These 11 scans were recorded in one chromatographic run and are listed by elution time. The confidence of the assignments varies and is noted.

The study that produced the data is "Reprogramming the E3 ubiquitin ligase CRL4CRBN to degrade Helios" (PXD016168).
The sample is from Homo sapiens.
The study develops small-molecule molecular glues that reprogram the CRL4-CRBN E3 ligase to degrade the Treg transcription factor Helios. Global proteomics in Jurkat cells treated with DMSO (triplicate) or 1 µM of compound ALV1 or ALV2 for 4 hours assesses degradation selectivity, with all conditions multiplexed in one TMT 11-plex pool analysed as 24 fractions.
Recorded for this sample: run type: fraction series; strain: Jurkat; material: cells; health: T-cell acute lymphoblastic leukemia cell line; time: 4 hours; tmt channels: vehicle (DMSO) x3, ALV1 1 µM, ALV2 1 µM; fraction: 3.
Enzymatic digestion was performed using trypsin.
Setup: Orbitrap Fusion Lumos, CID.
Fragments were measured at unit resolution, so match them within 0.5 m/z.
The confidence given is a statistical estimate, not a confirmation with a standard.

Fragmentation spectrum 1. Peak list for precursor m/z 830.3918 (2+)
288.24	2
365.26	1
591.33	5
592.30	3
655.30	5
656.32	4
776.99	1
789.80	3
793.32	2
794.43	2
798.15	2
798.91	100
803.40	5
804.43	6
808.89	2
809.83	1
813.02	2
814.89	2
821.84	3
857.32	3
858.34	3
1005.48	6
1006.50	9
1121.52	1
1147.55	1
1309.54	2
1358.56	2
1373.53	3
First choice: (tmt)-YM(ox)N(deam)SDTTSPELR
ID confidence: weak
Identified fragments:
288.24: y2
803.40: y7
1005.48: y9
655.30: b3
857.32: b5
365.26: a1

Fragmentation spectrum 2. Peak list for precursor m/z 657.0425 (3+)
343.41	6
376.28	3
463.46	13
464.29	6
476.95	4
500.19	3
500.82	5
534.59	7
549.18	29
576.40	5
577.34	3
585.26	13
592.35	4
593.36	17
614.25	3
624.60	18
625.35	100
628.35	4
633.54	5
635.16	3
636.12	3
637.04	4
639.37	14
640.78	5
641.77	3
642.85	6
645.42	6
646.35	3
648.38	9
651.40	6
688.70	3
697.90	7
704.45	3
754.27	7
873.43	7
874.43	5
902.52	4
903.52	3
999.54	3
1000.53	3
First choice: (tmt)-RPSN(deam)STPPPTQLSK(tmt)
ID confidence: strong
PTMs: a TMT 6/10/11-plex tag on the N-terminus, deamidation on N4 and a TMT 6/10/11-plex tag on K14
Mass error: +0.6 ppm
Species: Homo sapiens
Identified fragments:
376.28: y1
463.46: y2
576.40: y3
704.45: y4
902.52: y6
999.54: y7
549.18: y8(2+)
642.85: y10(2+)
873.43: b6
633.54: b10(2+)
624.60: b10-H2O(2+)
874.43: b6 iso1

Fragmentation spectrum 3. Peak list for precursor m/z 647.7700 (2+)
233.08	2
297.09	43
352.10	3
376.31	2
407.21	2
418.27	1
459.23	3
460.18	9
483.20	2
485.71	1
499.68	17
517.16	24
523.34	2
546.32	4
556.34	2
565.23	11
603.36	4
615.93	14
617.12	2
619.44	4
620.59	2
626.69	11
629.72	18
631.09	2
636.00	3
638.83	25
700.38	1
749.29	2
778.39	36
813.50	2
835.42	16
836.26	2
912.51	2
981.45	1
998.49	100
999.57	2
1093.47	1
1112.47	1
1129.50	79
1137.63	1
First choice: (tmt)-DNSTMGYMM(ox)
ID confidence: very strong
PTMs: a TMT 6/10/11-plex tag on the N-terminus and oxidation on M9
Mass error: +0.9 ppm
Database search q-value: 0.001
Identified fragments:
297.09: y2
460.18: y3
517.16: y4
749.29: y6
459.23: b2
546.32: b3
778.39: b5
835.42: b6
998.49: b7
1129.50: b8
981.45: b7-NH3
1112.47: b8-NH3
619.44: a4
638.83: precursor-H2O(2+)
999.57: b7 iso1

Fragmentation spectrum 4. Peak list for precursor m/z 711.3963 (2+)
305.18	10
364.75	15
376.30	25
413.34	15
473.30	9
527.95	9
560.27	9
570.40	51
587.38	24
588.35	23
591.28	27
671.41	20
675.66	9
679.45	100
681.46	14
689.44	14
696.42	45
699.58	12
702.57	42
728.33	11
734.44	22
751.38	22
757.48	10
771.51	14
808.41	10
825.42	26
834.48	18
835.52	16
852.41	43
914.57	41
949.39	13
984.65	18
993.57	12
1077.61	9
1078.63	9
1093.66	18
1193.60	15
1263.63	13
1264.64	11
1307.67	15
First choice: (tmt)-N(deam)GWYTPPK(tmt)
ID confidence: strong
PTMs: a TMT 6/10/11-plex tag on the N-terminus, deamidation on N1 and a TMT 6/10/11-plex tag on K8
Mass error: +1.7 ppm
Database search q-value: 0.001
Identified fragments:
376.30: y1
473.30: y2
570.40: y3
671.41: y4
834.48: y5
1077.61: y7
588.35: b3
751.38: b4
852.41: b5
949.39: b6
734.44: b4-NH3
560.27: a3
702.57: precursor-H2O(2+)

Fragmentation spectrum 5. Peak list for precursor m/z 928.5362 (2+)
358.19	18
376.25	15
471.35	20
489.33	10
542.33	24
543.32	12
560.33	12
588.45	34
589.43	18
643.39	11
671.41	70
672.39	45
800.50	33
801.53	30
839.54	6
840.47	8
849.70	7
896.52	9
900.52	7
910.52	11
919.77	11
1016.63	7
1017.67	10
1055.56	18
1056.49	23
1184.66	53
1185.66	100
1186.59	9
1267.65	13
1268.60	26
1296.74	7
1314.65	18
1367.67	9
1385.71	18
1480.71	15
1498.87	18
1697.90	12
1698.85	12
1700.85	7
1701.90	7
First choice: (tmt)-QLAEPASEPDVLK(tmt) as its M+1 isotope
ID confidence: very strong
PTMs: a TMT 6/10/11-plex tag on the N-terminus and a TMT 6/10/11-plex tag on K13
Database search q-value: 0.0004
Species: Homo sapiens
Identified fragments:
376.25: y1
489.33: y2
588.45: y3
800.50: y5
1016.63: y7
1184.66: y9
358.19: b1
471.35: b2
542.33: b3
671.41: b4
839.54: b6
1055.56: b8
1267.65: b10
1296.74: y10-NH3
1367.67: y11-NH3
1480.71: y12-NH3
643.39: a4
919.77: precursor-NH3(2+)
589.43: y3 iso1

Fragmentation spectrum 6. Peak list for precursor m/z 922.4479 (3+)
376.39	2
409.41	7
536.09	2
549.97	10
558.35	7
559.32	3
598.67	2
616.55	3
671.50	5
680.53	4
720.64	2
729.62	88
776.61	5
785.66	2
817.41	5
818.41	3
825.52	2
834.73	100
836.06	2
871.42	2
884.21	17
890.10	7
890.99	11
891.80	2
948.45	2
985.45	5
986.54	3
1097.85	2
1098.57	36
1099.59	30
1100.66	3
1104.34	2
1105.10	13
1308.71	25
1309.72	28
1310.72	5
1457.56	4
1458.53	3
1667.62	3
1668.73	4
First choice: (tmt)-QTVPSENIPLPEC(cam)SS(ph)PPSC(cam)K(tmt)
ID confidence: strong
Could also be: (tmt)-QTVPSENIPLPEC(cam)S(ph)SPPSC(cam)K(tmt), very weak
The fragments leave the site open.
PTMs: a TMT 6/10/11-plex tag on the N-terminus, carbamidomethylation on C13, phosphorylation on S15, carbamidomethylation on C19 and a TMT 6/10/11-plex tag on K20
Mass error: +0.0 ppm
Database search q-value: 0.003
Species: Homo sapiens
Identified fragments under the best match:
817.41: y5
409.41: y5(2+)
1457.56: y10
729.62: y10(2+)
1667.62: y12
834.73: y12(2+)
890.99: y13(2+)
558.35: b3
871.42: b6
985.45: b7
1098.57: b8
549.97: b8(2+)
1308.71: b10
680.53: y10-H3PO4(2+)
559.32: b3 iso1
818.41: y5 iso1
986.54: b7 iso1
1099.59: b8 iso1
1458.53: y10 iso1

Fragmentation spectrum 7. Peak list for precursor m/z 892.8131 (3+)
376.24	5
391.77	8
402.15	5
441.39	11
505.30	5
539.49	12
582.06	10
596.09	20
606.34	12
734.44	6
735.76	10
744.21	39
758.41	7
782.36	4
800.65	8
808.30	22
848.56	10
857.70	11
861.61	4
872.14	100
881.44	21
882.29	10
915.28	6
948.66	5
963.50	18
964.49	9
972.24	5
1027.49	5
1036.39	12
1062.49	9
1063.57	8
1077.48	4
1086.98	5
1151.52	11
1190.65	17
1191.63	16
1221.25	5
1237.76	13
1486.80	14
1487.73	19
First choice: (tmt)-GN(deam)QHDVPVIPLDVVDNQTEK(tmt)
ID confidence: strong
Could also be: (tmt)-GNQ(deam)HDVPVIPLDVVDNQTEK(tmt), very weak
The fragments leave the site open.
PTMs: a TMT 6/10/11-plex tag on the N-terminus, deamidation on N2 and a TMT 6/10/11-plex tag on K20
Mass error: +0.1 ppm
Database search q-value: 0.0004
Species: Homo sapiens
Identified fragments under the best match:
376.24: y1
505.30: y2
606.34: y3
734.44: y4
848.56: y5
963.50: y6
1062.49: y7
1486.80: y11
744.21: y11(2+)
800.65: y12(2+)
402.15: b2
782.36: b5
391.77: b5(2+)
881.44: b6
441.39: b6(2+)
1077.48: b8
539.49: b8(2+)
1190.65: b9
596.09: b9(2+)
758.41: b12(2+)
808.30: b13(2+)
857.70: b14(2+)
915.28: b15(2+)
972.24: b16(2+)
1036.39: b17(2+)
1086.98: b18(2+)
1151.52: b19(2+)
882.29: b6 iso1
964.49: y6 iso1
1191.63: b9 iso1

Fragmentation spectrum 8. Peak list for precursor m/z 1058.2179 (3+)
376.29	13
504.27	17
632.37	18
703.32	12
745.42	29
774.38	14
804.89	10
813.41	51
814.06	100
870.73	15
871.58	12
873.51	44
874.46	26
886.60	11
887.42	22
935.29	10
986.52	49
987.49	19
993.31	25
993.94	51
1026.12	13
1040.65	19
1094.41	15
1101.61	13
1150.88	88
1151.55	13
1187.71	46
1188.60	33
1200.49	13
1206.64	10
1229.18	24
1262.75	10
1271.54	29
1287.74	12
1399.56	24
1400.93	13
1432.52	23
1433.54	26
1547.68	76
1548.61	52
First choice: (tmt)-SN(deam)GTIALVDDSEDPGANVSNIQLQQK(tmt)
ID confidence: strong
PTMs: a TMT 6/10/11-plex tag on the N-terminus, deamidation on N2 and a TMT 6/10/11-plex tag on K26
Mass error: +0.6 ppm
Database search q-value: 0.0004
Species: Homo sapiens
Identified fragments:
376.29: y1
504.27: y2
632.37: y3
745.42: y4
873.51: y5
1187.71: y8
1400.93: y10
813.41: y13(2+)
870.73: y14(2+)
1200.49: y20(2+)
703.32: b5
774.38: b6
887.42: b7
1101.61: b9
1432.52: b12
1547.68: b13
993.94: b18(2+)
1150.88: b21(2+)
1271.54: b23(2+)
1399.56: b25(2+)
804.89: y13-NH3(2+) or y13-H2O(2+)
986.52: b8 or y6
1094.41: y18(2+) or b20(2+)
874.46: y5 iso1
1188.60: y8 iso1
1433.54: b12 iso1
1548.61: b13 iso1

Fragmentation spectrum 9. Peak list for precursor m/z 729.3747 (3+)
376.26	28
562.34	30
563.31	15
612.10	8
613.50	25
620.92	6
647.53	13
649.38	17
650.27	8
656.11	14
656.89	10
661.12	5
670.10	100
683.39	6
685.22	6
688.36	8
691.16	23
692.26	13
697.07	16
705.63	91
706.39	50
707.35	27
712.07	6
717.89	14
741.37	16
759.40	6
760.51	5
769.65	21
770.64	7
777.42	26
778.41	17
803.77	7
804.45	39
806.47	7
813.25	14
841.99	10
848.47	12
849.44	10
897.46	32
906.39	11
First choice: (tmt)-HLFS(ph)STENLAAGSWK(tmt)
ID confidence: moderate
Could also be: (tmt)-HLFSS(ph)TENLAAGSWK(tmt), very weak; (tmt)-HLFSST(ph)ENLAAGSWK(tmt), very weak
The fragments leave the site open.
Species: Homo sapiens
Identified fragments under the best match:
376.26: y1
562.34: y2
649.38: y3
706.39: y4
777.42: y5
848.47: y6
613.50: b8(2+)
670.10: b9(2+)
705.63: b10(2+)
769.65: b12(2+)
813.25: b13(2+)
906.39: b14(2+)
759.40: y5-H2O
620.92: b9-H3PO4(2+)
563.31: y2 iso1
650.27: y3 iso1
707.35: y4 iso1
778.41: y5 iso1

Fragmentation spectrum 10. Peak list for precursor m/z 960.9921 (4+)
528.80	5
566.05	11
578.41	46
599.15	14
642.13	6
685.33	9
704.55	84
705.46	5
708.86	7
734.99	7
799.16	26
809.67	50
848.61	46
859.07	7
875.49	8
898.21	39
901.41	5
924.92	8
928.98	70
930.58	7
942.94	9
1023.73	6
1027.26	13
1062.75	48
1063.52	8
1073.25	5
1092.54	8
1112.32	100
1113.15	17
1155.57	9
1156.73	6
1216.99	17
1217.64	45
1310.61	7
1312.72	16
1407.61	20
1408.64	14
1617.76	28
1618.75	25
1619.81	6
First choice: (tmt)-ERPESPMVPSEQVVEEAVPLPPQALTTSQDGHR as its M+1 isotope
ID confidence: strong
PTMs: a TMT 6/10/11-plex tag on the N-terminus
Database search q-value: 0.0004
Species: Homo sapiens
Identified fragments:
901.41: y8
1310.61: y12
1407.61: y13
704.55: y13(2+)
1617.76: y15
809.67: y15(2+)
859.07: y16(2+)
1023.73: y19(2+)
1073.25: y20(2+)
928.98: y26(3+)
528.80: b7(2+)
1155.57: b8
578.41: b8(2+)
734.99: b11(2+)
799.16: b12(2+)
848.61: b13(2+)
898.21: b14(2+)
1027.26: b16(2+)
1062.75: b17(2+)
1112.32: b18(2+)
1216.99: b20(2+)
1156.73: b8 iso1
1408.64: y13 iso1
1618.75: y15 iso1

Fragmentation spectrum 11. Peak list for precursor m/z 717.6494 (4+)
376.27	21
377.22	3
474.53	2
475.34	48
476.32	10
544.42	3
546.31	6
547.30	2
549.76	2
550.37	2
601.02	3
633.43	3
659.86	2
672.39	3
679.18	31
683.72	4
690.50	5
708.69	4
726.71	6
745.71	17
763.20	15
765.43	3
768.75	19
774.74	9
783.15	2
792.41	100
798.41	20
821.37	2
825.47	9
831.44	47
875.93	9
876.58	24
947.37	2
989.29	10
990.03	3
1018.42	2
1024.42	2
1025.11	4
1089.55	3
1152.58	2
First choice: (tmt)-GDFGPTLGLLRPAPEPEAEGSAVK(tmt) as its M+1 isotope
ID confidence: very strong
PTMs: a TMT 6/10/11-plex tag on the N-terminus and a TMT 6/10/11-plex tag on K24
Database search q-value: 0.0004
Species: Homo sapiens
Identified fragments:
376.27: y1
475.34: y2
546.31: y3
633.43: y4
690.50: y5
679.18: b11(2+)
763.20: b13(2+)
875.93: b15(2+)
989.29: b17(2+)
1089.55: b19(2+)
377.22: y1 iso1
476.32: y2 iso1
547.30: y3 iso1